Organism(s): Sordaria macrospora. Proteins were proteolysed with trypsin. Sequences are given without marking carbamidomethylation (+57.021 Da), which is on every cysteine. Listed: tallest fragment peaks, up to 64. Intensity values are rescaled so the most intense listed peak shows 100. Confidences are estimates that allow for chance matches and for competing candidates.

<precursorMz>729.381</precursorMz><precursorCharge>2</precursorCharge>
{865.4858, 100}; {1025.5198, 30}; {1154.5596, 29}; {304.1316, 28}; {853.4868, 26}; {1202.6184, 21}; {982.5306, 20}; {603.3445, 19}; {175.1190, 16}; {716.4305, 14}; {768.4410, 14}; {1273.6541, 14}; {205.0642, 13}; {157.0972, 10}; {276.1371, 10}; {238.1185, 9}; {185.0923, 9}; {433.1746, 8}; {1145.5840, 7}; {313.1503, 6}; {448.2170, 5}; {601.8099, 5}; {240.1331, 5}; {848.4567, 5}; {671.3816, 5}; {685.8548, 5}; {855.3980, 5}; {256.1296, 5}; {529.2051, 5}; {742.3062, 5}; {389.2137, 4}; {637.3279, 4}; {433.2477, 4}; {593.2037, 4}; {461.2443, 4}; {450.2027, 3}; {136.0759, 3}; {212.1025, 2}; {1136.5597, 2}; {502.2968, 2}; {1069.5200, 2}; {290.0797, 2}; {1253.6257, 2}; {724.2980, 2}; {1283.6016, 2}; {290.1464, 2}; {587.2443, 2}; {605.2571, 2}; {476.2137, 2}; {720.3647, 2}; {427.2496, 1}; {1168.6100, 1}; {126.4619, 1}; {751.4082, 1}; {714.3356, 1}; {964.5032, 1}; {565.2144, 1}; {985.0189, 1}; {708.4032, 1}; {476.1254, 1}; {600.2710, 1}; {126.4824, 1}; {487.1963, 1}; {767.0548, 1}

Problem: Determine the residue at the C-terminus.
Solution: R, that is, arginine.

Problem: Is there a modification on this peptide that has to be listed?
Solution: The answer is no.

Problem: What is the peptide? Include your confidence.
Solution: SPAGYEHITIVDR, probability 90%

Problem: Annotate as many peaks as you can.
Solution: {"immonium Y": 136.0759, "a2": 157.0972, "y1": 175.1190, "b2": 185.0923, "b3-H2O": 238.1185, "b3": 256.1296, "y2": 290.1464, "b4": 313.1503, "y3": 389.2137, "y7^2": 427.2496, "a5": 448.2170, "b5": 476.2137, "internal-GYEH": 487.1963, "y4": 502.2968, "b6-H2O": 587.2443, "y10^2": 601.8099, "y5": 603.3445, "b6": 605.2571, "y11^2": 637.3279, "y12^2": 685.8548, "y6": 716.4305, "parent-H2O^2": 720.3647, "b7-H2O": 724.2980, "b7": 742.3062, "y7": 853.4868, "b8": 855.3980, "y8": 982.5306, "b10": 1069.5200, "y9": 1145.5840, "b11": 1168.6100, "y10": 1202.6184, "y11": 1273.6541}

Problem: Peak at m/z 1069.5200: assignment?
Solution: The peak at m/z 1069.5200 is the ion b10, which here means the first 10 residues (SPAGYEHITI), charge 1+.